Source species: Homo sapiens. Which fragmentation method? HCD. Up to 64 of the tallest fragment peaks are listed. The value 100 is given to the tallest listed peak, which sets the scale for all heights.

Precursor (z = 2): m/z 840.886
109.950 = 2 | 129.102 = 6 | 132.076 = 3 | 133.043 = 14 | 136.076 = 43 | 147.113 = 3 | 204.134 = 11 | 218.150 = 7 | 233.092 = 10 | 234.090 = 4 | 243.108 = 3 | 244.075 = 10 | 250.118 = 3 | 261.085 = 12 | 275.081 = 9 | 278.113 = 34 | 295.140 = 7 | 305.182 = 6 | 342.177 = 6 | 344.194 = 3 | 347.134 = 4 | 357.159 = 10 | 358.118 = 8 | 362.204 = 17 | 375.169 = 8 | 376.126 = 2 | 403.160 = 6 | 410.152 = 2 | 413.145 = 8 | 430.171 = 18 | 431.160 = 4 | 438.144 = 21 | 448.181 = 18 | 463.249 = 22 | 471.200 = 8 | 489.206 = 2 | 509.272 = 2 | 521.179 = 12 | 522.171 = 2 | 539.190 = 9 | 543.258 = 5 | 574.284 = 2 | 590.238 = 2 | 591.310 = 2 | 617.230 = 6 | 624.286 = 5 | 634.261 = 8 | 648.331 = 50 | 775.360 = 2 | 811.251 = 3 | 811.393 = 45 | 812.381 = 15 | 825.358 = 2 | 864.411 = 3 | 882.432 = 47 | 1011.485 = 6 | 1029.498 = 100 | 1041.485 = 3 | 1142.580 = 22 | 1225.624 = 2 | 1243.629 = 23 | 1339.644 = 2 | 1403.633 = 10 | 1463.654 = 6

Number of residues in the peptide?
Length: 15 residues.

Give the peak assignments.
147.113 -> y1 +K, 204.134 -> y2 +G, 305.182 -> y3 +T, 362.204 -> y4 +G, 463.249 -> y5 +T, 591.310 -> y6 +Q, 648.331 -> y7 +G, 811.393 -> y8 +Y, 882.432 -> y9 +A, 1029.498 -> y10 +F, 1142.580 -> y11 +I, 1243.629 -> y12 +T, 278.113 -> b2 +YN, 438.144 -> b3 +C[Carbamidomethyl], 539.190 -> b4 +T, 129.102 -> y1-H2O, 344.194 -> y4-H2O, 574.284 -> y6-NH3, 864.411 -> y9-H2O, 1011.485 -> y10-H2O, 1225.624 -> y12-H2O, 261.085 -> b2-NH3, 521.179 -> b4-H2O, 522.171 -> b4-NH3, 634.261 -> b5-H2O, 250.118 -> a2, 410.152 -> a3, 275.081 -> int. NC[Carbamidomethyl], 357.159 -> int. C[Carbamidomethyl]TI-H2O, 358.118 -> int. NC[Carbamidomethyl]T-H2O, 375.169 -> int. C[Carbamidomethyl]TI, 376.126 -> int. NC[Carbamidomethyl]T, 133.043 -> C(cam) immonium, 136.076 -> Y immonium

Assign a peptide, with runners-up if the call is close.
{"YNC[Carbamidomethyl]TIFAYGQTGTGK": "99%"}

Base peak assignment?
m/z 1029.498 is assigned as y10, that is, the last 10 residues (FAYGQTGTGK), charge 1+.

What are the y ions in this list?
y1, y2, y3, y4, y5, y6, y7, y8, y9, y10, y11 and y12.

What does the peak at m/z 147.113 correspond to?
The ion y1 accounts for m/z 147.113: the last residue (K), charge 1+.

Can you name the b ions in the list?
b2, b3 and b4.